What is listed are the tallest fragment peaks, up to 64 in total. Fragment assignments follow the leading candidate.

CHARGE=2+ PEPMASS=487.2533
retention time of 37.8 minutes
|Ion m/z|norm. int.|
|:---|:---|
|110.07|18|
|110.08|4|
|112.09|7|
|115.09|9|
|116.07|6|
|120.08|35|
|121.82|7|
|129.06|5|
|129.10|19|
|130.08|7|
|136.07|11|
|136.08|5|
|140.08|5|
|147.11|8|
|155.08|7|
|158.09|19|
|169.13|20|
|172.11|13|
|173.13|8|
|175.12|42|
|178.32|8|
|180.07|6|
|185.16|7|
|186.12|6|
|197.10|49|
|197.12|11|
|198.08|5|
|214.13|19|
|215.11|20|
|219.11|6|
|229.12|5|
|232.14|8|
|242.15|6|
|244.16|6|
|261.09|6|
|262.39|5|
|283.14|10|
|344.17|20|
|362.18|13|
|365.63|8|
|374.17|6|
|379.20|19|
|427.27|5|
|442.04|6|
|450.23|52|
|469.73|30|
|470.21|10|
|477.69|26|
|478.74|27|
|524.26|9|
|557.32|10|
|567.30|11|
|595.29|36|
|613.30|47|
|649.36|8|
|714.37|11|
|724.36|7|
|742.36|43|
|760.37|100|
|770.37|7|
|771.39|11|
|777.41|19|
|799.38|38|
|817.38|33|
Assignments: 760.37 (y6); 197.10 (b2-17); 613.30 (y5); 742.36 (b6); 175.12 (y1); 799.38 (b7); 595.29 (b5); 120.08 (F immonium); 478.74 (prec-17(2+)); 344.17 (b3-17); 215.11 (y2-17); 379.20 (y3); 158.09 (y1-17); 214.13 (b2); 362.18 (y3-17); 771.39 (a7); 136.07 (Y immonium); 714.37 (a6); 567.30 (a5); 524.26 (b4); 232.14 (y2); 112.09 (R-17 immonium); 219.11 (internal AF)
Sequence: GRFYAFGR
Match confidence: 0.99
Molecular formula: C46H64N14O10
Precursor mass error: -1.0 ppm
Matched intensity: 57%
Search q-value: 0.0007
Order not fixed by the main ion series: G1-R2

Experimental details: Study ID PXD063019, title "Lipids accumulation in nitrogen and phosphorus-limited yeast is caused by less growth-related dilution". Organisms in this study: Yarrowia lipolytica and Rhodotorula toruloides. Sample details: strain: IFO0880; material: cells; method: label-free data-dependent acquisition, Orbitrap Fusion Lumos. The proteins had been digested by trypsin. Method used for fragmentation: HCD.